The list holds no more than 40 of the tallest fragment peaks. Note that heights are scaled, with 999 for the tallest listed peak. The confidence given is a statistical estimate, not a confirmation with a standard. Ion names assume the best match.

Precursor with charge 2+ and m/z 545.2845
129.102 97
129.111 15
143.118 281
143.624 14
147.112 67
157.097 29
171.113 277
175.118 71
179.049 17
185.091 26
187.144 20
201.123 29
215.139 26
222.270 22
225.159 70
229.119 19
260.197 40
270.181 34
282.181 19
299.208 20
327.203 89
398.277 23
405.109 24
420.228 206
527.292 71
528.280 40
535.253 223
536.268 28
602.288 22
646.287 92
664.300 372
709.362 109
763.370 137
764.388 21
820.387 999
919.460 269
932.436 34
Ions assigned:
ion	m/z
y1+ +K	147.112
y2+ +L	260.197
y3+ +C[Carbamidomethyl]	420.228
y4+ +N[Deamidated]	535.253
y5+ +E	664.300
y6+ +V	763.370
y7+ +G	820.387
y8+ +V	919.460
b2+ +GL	171.113
b3+ +V	270.181
b4+ +G	327.203
y1-H2O+	129.102
y5-H2O+	646.287
a2+	143.118
a4+	299.208
VG internal	157.097
VE-CO internal	201.123
VE internal	229.119
EN[Deamidated]C[Carbamidomethyl] internal	405.109
Likeliest peptide: GLVGVEN[Deamidated]C[Carbamidomethyl]LK
Confidence in the match: 0.99
Elemental formula: C46H80N12O16S | Mass error: +0.8 ppm | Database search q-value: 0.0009 | Protein match: Esterase B1-like (LOC113502887, A0A7E5WJF2) | Location: 83-92 | Precursor neutral mass: 1088.554 Da

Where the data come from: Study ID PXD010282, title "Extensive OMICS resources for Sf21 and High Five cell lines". The study's record names Spodoptera frugiperda and Trichoplusia ni. Experimental condition: strain: High Five; material: cells; extract: tryptic peptides, high pH reversed-phase prefractionated; method: MaxQuant Andromeda peak list, HCD FTMS. The protease here was trypsin. Fragments with a clear isotope pattern were recalculated as singly charged ions.